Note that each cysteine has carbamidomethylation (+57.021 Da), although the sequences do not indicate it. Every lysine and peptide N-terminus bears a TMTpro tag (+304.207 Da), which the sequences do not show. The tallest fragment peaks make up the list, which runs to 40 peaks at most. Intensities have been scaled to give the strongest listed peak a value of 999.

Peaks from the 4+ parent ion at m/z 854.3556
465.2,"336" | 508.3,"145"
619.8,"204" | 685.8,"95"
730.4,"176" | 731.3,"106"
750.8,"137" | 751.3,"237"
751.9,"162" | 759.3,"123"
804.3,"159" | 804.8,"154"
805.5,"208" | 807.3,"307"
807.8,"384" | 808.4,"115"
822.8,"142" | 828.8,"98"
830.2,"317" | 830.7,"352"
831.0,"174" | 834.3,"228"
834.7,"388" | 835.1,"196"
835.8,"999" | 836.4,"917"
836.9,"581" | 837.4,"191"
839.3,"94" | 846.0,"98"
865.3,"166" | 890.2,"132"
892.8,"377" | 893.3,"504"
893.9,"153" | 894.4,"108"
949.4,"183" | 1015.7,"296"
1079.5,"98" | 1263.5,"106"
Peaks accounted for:
- y13++, 836.4
- b1 +C, 465.2
- b4 +PPA, 730.4
- b5 or y14++, 893.3
- b4 isotope, 731.3
Likeliest peptide: CPPAYGQCMM[Oxidation]LNPPNYCEM[Oxidation]DGQCER
Assignment confidence: very low, 30%
Lower-ranked matches: CPPAYGQCM[Oxidation]MLNPPNYCEM[Oxidation]DGQCER (very low, 30%)
Localization is not certain.
Precursor neutral mass: 3413.393 Da

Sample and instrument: The sample comes from Macaca mulatta. Sample details: run type: fraction series; material: seminal fluid; mixed conditions: pre-THC, moderate THC, heavy THC and post-discontinuation samples plus pooled reference. The peptides result from digestion with trypsin. The instrument was Orbitrap Fusion. Fragments were measured at unit resolution, so match them within 0.5 m/z.